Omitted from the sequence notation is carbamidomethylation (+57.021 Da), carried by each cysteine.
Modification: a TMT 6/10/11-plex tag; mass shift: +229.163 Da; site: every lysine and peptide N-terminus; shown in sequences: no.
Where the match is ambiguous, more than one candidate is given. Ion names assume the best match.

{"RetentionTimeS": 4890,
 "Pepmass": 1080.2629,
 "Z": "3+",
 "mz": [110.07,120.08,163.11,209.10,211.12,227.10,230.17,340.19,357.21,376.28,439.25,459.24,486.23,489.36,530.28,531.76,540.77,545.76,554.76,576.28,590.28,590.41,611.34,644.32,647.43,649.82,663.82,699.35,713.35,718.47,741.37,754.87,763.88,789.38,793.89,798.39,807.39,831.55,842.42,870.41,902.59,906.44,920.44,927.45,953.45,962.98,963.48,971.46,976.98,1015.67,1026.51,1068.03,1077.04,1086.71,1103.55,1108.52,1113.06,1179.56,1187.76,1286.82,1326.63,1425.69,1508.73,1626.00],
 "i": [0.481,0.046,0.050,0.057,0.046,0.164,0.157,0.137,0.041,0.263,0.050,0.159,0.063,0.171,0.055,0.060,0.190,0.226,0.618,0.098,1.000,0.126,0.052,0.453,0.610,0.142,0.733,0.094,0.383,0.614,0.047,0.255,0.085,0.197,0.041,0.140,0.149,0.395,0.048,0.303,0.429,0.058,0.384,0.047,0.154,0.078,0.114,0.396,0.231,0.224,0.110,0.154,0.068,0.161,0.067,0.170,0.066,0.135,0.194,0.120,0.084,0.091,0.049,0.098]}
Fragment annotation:
376.28  y1 +K
489.36  y2 +L
590.41  y3 +T
647.43  y4 +G
718.47  y5 +A
831.55  y6 +I
902.59  y7 +A
1015.67  y8 +L
1086.71  y9 +A
1187.76  y10 +T
1286.82  y11 +V
1626.00  y14 +PEI
459.24  b2 +ND
530.28  b3 +A
644.32  b4 +N
741.37  b5 +P
870.41  b6 +E
971.46  b7 +T
1108.52  b8 +H
554.76  b8++
1179.56  b9 +A
590.28  b9++
1326.63  b10 +F
663.82  b10++
1425.69  b11 +V
713.35  b11++
763.88  b12++ +T
807.39  b13++ +S
920.44  b15++ +PE
976.98  b16++ +I
1026.51  b17++ +V
1077.04  b18++ +T
953.45  b7-H2O
545.76  b8-H2O++
1508.73  b12-H2O
754.87  b12-H2O++
798.39  b13-H2O++
1068.03  b18-H2O++
1103.55  b19-H2O++
842.42  a6
209.10  internal HA
227.10  internal PE
340.19  internal PEI
357.21  internal TALA
439.25  internal PEIV
611.34  internal PEIVTA
110.07  H immonium
120.08  F immonium
230.17  intact tag
Best candidate: NDANPETHAFVTSPEIVTALAIAGTLK (99%)
Mass error: +0.6 ppm
Matched intensity: 89%
Bond coverage: 24 of 26
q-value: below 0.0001
Protein match: Aconitate hydratase, mitochondrial (Aco2, Q99KI0)
Observed mass: 3237.767 Da
Residues the ladder does not order: N1-D2, P14-E15

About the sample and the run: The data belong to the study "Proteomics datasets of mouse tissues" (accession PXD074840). Species of origin: Mus musculus. Conditions of this sample: strain: C57BL/6N; sex: male and female mixed in TMT set. Enzyme: trypsin. Data were collected with HCD fragmentation on Orbitrap Exploris 240.